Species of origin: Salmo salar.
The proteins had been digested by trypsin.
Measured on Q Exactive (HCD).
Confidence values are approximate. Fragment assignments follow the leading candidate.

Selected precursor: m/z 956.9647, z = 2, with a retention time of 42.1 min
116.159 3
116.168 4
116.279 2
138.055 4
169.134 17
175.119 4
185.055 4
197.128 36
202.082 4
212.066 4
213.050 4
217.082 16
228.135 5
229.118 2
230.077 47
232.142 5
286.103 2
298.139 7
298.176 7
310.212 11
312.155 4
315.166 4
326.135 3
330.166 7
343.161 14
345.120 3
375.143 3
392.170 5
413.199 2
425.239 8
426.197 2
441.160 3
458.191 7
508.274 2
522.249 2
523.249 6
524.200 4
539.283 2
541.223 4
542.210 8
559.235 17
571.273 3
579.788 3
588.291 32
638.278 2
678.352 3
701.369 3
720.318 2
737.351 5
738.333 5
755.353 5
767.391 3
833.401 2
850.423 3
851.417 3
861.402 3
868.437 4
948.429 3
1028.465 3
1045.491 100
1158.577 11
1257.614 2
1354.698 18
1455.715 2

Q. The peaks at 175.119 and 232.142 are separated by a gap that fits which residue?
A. The gap is 57.023, which matches glycine (G), residue mass 57.021.

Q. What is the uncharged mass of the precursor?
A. That works out to 1911.915 Da: (m/z − 1.00728) × 2.

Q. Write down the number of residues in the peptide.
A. Number of residues: 17.

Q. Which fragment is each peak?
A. 175.119 [y1], 232.142 [y2], 392.170 [y3], 588.291 [y5], 701.369 [y6], 861.402 [y7], 948.429 [y8], 1045.491 [y9], 523.249 [y9 2+], 1158.577 [y10], 579.788 [y10 2+], 1354.698 [y12], 230.077 [b2], 343.161 [b3], 458.191 [b4], 559.235 [b5], 755.353 [b7], 868.437 [b8], 375.143 [y3-NH3], 571.273 [y5-NH3], 1028.465 [y9-NH3], 212.066 [b2-H2O], 213.050 [b2-NH3], 326.135 [b3-NH3], 441.160 [b4-NH3], 541.223 [b5-H2O], 542.210 [b5-NH3], 638.278 [b6-H2O], 737.351 [b7-H2O], 738.333 [b7-NH3], 850.423 [b8-H2O], 851.417 [b8-NH3], 202.082 [a2], 315.166 [a3], 169.134 [PV-CO internal], 197.128 [PV internal], 217.082 [DT internal], 228.135 [NL internal], 229.118 [LD internal], 298.176 [TPV internal], 310.212 [PVI internal], 312.155 [LDT-H2O internal], 330.166 [LDT internal], 345.120 [PSC[Carbamidomethyl] internal], 413.199 [DTPV internal]

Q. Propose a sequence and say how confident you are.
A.
1) DNLDTPVIPSC[Carbamidomethyl]IPVC[Carbamidomethyl]GR [0.99]

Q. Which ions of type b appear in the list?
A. b2, b3, b4, b5, b7 and b8.

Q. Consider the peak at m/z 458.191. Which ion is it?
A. m/z 458.191 is identified as b4, representing the first 4 residues (DNLD), charge 1+.